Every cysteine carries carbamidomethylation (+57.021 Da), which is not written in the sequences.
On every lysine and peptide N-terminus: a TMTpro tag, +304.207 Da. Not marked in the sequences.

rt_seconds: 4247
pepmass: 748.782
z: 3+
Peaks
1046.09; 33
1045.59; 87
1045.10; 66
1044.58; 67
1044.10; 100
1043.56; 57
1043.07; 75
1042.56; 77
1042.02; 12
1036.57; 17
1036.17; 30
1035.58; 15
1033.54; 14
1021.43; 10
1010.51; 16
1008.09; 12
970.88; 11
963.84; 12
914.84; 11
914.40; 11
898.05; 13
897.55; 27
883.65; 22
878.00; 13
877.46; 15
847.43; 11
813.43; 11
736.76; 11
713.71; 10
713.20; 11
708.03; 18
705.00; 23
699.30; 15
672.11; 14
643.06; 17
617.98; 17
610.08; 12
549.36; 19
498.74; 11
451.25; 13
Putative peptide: WGAEVYHTLKK [90%]
Formula: C87[13C]21H169N19[15N]6O25
Calculated monoisotopic mass: 2243.3248 Da
Share of listed intensity explained: 16%
Bonds covered: 7 of 10
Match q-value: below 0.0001
From protein: Enolase (eno, A0A291Q9C5)
Taxon: Streptomyces formicae
Precursor neutral mass: 2243.324 Da
Identified fragments:
897.55: b10^2
883.65: y2
549.36: y4^2
617.98: y5^2
1010.51: b6
699.30: y6^2
877.46: y10^2
451.25: y1
847.43: b5
813.43: y8^2

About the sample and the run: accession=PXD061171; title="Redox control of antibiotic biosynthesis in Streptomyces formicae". The sample derives from Streptomyces formicae. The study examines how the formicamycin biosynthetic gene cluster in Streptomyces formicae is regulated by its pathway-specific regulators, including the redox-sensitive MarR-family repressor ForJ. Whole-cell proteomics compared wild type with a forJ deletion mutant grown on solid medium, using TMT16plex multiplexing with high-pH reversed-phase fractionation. The sample: material: whole-cell biomass; medium: SFM agar; time: 5 days growth. Protein cleavage by trypsin. Mass spectrometer Orbitrap Eclipse, fragmentation CID. Fragment tolerance: 0.5 m/z.